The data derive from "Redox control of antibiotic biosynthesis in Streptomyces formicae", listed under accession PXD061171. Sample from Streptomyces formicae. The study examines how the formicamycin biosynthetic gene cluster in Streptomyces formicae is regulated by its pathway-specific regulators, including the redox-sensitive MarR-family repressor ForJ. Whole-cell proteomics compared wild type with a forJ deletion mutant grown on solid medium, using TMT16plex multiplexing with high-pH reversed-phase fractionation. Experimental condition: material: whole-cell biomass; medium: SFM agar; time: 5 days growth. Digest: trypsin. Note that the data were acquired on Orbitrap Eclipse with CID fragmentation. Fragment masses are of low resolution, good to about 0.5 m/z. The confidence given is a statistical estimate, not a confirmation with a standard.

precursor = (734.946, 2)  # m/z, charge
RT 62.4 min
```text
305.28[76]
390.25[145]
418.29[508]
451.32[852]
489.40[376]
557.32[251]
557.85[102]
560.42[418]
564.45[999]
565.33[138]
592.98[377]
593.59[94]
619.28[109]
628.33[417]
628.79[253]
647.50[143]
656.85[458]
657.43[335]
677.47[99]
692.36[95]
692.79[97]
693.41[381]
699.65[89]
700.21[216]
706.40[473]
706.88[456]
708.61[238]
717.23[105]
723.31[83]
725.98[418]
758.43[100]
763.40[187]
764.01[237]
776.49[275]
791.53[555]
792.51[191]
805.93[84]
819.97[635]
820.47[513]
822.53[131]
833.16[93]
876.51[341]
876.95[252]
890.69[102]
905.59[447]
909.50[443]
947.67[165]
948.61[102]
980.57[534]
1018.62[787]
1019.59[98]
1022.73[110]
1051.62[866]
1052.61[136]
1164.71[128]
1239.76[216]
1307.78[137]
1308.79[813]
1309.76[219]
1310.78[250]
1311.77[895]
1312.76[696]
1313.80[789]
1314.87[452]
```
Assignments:
a1: 390.25
b1: 418.29
y1: 451.32
b2: 489.40
b3: 560.42
y2: 564.45
y2 iso1: 565.33
b4: 647.50
y3: 693.41
precursor-H2O²⁺: 725.98
b5-H2O: 758.43
b5: 776.49
y4: 822.53
b6: 905.59
y5: 909.50
y6: 980.57
b7: 1018.62
b7 iso1: 1019.59
y7: 1051.62
y7 iso1: 1052.61
Best candidate: [TMTpro]-LAASEEIK[TMTpro]
Conf.: confident, 99%
Elemental formula: C53[13C]14H115N11[15N]4O20; Calculated monoisotopic mass: 1467.8794 Da; Matched intensity: 39%; Bonds covered: 7 of 7; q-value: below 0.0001; Source protein: Putative membrane protein (KY5_5321, A0A291QF50); Protein's organism: Streptomyces formicae; Order not shown by the fragments: none